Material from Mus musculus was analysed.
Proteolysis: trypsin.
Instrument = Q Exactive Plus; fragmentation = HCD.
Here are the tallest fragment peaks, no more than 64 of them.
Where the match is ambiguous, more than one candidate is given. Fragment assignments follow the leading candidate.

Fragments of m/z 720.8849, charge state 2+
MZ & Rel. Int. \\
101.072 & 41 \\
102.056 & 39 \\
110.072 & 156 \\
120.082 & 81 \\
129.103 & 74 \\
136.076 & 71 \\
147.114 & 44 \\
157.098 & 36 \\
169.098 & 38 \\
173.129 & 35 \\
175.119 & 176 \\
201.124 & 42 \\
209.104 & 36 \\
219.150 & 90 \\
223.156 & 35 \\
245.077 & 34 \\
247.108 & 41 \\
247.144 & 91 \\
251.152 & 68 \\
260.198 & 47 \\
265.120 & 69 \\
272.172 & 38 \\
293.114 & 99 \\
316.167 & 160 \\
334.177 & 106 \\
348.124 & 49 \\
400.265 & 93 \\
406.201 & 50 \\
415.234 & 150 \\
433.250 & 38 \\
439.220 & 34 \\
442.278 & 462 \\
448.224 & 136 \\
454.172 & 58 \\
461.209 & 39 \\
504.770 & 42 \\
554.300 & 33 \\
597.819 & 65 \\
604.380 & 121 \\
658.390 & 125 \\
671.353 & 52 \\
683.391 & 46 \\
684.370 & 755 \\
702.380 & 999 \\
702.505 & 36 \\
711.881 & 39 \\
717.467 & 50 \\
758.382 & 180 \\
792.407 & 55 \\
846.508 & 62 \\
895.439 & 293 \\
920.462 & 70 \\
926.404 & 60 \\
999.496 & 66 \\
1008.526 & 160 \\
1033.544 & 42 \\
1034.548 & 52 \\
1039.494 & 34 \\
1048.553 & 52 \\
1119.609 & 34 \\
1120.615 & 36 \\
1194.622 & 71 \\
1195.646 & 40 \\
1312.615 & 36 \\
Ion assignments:
110.07: H immonium
120.08: F immonium
175.12: y1
219.15: a2
223.16: int. IH-CO
247.14: b2
251.15: int. IH
316.17: b3-H2O
334.18: b3
415.23: b4-H2O
433.25: b4
439.22: y8-H2O^2+
442.28: y4
448.22: y8^2+
454.17: int. HSND
504.77: y9^2+
554.30: y10^2+
597.82: y11^2+
671.35: y6
683.39: b6
711.88: p-H2O^2+
758.38: y7
895.44: y8
999.50: b9
1008.53: y9
1194.62: y11
Peptide call: VFSVIHSNDPVAR (confidence 0.99)
Modified residues: none; Molecular formula: C64H101N19O19; Theoretical neutral mass: 1439.7521 Da; Error: +2.2 ppm; Cleavages seen: 8 of 12; Protein: Integrator complex subunit 7 (Ints7, Q7TQK1)